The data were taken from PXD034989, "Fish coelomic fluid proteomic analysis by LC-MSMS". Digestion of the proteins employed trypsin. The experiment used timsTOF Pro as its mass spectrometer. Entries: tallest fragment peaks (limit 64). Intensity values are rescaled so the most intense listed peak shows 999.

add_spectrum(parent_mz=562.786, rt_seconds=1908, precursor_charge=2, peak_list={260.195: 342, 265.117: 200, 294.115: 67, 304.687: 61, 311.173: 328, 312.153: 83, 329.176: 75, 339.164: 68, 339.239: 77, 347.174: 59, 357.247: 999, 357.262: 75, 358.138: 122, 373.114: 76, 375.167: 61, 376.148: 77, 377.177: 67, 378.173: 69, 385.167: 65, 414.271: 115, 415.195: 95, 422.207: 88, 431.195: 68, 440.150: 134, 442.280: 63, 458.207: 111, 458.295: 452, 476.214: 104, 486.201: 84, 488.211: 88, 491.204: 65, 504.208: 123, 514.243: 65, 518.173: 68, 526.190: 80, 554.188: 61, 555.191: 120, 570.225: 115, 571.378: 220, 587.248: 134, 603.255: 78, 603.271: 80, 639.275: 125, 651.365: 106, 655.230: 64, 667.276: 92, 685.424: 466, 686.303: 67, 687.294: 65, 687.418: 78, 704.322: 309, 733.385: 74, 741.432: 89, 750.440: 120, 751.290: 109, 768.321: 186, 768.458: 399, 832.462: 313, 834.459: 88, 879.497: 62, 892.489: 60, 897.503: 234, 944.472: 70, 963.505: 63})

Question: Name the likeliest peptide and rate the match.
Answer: YEM(ox)NLTPIK
Conf.: 0.99

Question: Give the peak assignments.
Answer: 260.20 y2; 265.12 a2; 339.24 y3-H2O; 357.25 y3; 375.17 internal-M(ox)NL; 376.15 b3-CH4SO; 440.15 b3; 458.30 y4; 476.21 internal-M(ox)NLT; 504.21 internal-EM(ox)NL; 554.19 b4; 571.38 y5; 603.27 b5-CH4SO; 639.28 a5; 667.28 b5; 685.42 y6; 704.32 b6-CH4SO; 751.29 b6-NH3; 768.32 b6; 768.46 y7-CH4SO; 832.46 y7; 897.50 y8-CH4SO; 944.47 y8-NH3

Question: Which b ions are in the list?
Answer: b3, b4, b5 and b6.

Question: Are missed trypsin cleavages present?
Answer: It has none.

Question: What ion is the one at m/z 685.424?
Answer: That peak, m/z 685.424, is y6: the last 6 residues (NLTPIK), charge 1+.

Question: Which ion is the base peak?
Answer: The ion y3 accounts for m/z 357.247: the last 3 residues (PIK), charge 1+.